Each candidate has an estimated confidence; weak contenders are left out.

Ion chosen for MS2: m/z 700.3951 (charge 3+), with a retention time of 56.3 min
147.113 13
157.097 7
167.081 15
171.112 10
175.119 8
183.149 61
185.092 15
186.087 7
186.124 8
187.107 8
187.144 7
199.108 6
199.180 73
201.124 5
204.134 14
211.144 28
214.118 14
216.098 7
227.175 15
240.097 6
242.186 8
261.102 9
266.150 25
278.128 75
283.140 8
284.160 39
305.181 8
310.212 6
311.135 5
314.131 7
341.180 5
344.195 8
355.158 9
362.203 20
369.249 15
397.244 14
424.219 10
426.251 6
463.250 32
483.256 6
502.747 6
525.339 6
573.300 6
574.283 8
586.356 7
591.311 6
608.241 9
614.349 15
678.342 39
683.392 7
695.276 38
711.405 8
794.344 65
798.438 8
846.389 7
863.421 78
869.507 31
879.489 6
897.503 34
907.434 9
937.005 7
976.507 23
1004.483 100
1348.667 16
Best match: LIPSVLKGESVIGQSQTGTGK - high, 99%
Modifications: none; Precursor mass error: +0.0 ppm; Bond coverage: 11 of 20; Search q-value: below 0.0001; Neutral mass: 2098.163 Da
Identified fragments:
863.42 → y9
199.18 → a2
678.34 → y7
284.16 → PSV internal
463.25 → y5
266.15 → PSV-18 internal
976.51 → y10
362.20 → y4
1348.67 → y14
227.18 → b2
204.13 → y2
397.24 → IPSV internal
147.11 → y1
574.28 → y6-17
305.18 → y3
186.12 → y2-18
344.20 → y4-18
187.11 → y2-17
846.39 → y9-17
937.01 → y19(2+)
216.10 → GTG internal
591.31 → y6
573.30 → y6-18
525.34 → PSVLK internal

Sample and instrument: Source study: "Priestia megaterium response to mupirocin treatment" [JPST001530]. Derived from Priestia megaterium NBRC 15308 = ATCC 14581. Sample details: strain: NBRC 15308 (ATCC 14581). The proteins underwent trypsin digestion. Spectra were acquired on Q Exactive.